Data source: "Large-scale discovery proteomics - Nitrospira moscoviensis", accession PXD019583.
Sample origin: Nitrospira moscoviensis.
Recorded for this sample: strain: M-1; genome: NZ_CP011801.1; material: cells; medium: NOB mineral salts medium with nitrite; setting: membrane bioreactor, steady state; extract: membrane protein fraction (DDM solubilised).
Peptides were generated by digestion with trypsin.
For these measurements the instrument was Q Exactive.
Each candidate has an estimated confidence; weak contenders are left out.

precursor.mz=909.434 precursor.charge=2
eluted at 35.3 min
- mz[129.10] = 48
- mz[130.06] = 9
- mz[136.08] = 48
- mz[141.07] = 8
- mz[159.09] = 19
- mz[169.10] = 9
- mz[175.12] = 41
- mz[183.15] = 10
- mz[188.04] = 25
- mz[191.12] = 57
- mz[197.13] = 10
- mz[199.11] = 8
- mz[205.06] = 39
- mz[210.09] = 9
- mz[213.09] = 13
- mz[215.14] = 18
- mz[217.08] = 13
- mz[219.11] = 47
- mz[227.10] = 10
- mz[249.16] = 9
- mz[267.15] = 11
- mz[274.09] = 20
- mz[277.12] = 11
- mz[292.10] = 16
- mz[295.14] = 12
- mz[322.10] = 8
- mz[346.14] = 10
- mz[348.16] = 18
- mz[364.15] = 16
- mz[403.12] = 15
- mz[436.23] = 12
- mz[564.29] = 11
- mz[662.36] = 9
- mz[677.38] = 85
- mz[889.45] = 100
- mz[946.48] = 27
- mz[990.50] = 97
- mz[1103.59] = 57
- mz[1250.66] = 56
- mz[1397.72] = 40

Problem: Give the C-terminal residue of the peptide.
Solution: It is arginine (R).

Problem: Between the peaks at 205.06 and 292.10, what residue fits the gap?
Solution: The peaks are 87.04 apart, matching serine (S) with residue mass 87.03.

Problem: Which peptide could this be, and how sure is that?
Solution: GM[Oxidation]SEFFITPDLQFNR
How sure: firm

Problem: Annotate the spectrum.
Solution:
175.12 y1
436.23 y3
564.29 y4
677.38 y5
889.45 y7
990.50 y8
1103.59 y9
1250.66 y10
1397.72 y11
205.06 b2
292.10 b3
141.07 b2-CH4SO
274.09 b3-H2O
197.13 int(IT-H2O)
199.11 int(TP)
213.09 int(PD)
215.14 int(IT)
217.08 int(SE)
267.15 int(FF-CO)
277.12 int(EF)
295.14 int(FF)

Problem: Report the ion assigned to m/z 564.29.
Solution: For m/z 564.29, the assignment is y4: the last 4 residues (QFNR), charge 1+.

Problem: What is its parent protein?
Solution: Lipoprotein (NITMOv2_4581, A0A0K2GJC6), residues 150 to 164.

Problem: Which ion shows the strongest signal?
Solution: The peak at m/z 889.45 is assigned to y7, which represents the last 7 residues (PDLQFNR), charge 1+.